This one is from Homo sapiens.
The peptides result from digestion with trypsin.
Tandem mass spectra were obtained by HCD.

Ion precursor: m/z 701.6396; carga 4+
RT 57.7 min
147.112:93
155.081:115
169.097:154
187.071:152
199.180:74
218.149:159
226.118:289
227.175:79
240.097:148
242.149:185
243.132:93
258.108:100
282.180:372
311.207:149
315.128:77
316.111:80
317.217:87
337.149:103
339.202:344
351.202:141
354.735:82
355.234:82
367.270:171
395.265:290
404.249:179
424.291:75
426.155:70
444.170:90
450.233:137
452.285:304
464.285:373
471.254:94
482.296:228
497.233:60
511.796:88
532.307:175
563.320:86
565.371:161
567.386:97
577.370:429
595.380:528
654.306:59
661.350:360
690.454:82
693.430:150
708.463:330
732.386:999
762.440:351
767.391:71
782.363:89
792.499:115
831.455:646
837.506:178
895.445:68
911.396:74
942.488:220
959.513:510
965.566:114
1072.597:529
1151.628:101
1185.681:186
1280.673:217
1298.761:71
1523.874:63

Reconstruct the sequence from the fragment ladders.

Precursor: m/z 701.6396; charge: 4+; neutral mass: 2802.529 Da.

From a start of water plus a proton (19.018), the y ions read from the C-terminal end:
y1 147.112: +128.094 = K
y2 218.149: +71.037 = A
y3 317.217: +99.068 = V
y4 404.249: +87.032 = S
y5 532.307: +128.058 = Q
y6 661.350: +129.043 = E
y7 732.386: +71.036 = A
y8 831.455: +99.069 = V
y9 959.513: +128.058 = Q
y10 1072.597: +113.084 = L/I
y11 1185.681: +113.084 = L/I
y12 1298.761: +113.080 = L/I
y 1523.874: +225.113 = maybe P + Q; order not shown
Going from the last y ion to the whole peptide (MH+): 1279.66 = an open gap

Stepping through the b ions from the N-terminus, beginning from a proton (1.007):
b2 169.097: +168.090 = maybe A + P; order not shown
b3 282.180: +113.083 = L/I
b4 395.265: +113.085 = L/I
b5 482.296: +87.031 = S
b6 595.380: +113.084 = L/I
b7 708.463: +113.083 = L/I
b8 837.506: +129.043 = E
b9 965.566: +128.060 = Q
b 1151.628: +186.062 = maybe W, or A + D, or E + G; order not shown
b 1280.673: +129.045 = E

Combined: [168.090]LLSLLEQ[186.062]E[225.113]LLLQVAEQSVAK. These steps give only the mass of each gap. L is written for L/I.

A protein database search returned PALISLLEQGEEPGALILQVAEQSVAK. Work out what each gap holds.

- PA: calculated 168.090, observed 168.090
- GE: calculated 186.064, observed 186.062
- PGA: calculated 225.111, observed 225.113
Whole peptide: calculated 2802.538 Da, measured 2802.529.

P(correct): 99%
Marked peaks: 147.112 -> y1 | 155.081 -> int(PG) | 169.097 -> b2 | 187.071 -> int(GE) | 199.180 -> int(LI-CO) | 218.149 -> y2 | 226.118 -> int(PGA) | 227.175 -> int(LI) | 240.097 -> int(EQ-H2O) | 242.149 -> int(LQ) | 243.132 -> int(LE) | 258.108 -> int(EQ) | 282.180 -> b3 | 315.128 -> int(EQG) | 316.111 -> int(GEE) | 317.217 -> y3 | 339.202 -> int(PGAL) | 355.234 -> int(ILQ) | 367.270 -> a4 | 395.265 -> b4 | 404.249 -> y4 | 444.170 -> int(EQGE) | 452.285 -> int(PGALI) | 464.285 -> b5-H2O | 471.254 -> y9-H2O++ | 482.296 -> b5 | 532.307 -> y5 | 565.371 -> int(PGALIL) | 567.386 -> a6 | 577.370 -> b6-H2O | 595.380 -> b6 | 661.350 -> y6 | 690.454 -> b7-H2O | 708.463 -> b7 | 732.386 -> y7 | 762.440 -> y15++ | 831.455 -> y8 | 837.506 -> b8 | 942.488 -> y9-NH3 | 959.513 -> y9 | 965.566 -> b9 | 1072.597 -> y10 | 1151.628 -> b11 | 1185.681 -> y11 | 1280.673 -> b12 | 1298.761 -> y12 | 1523.874 -> y15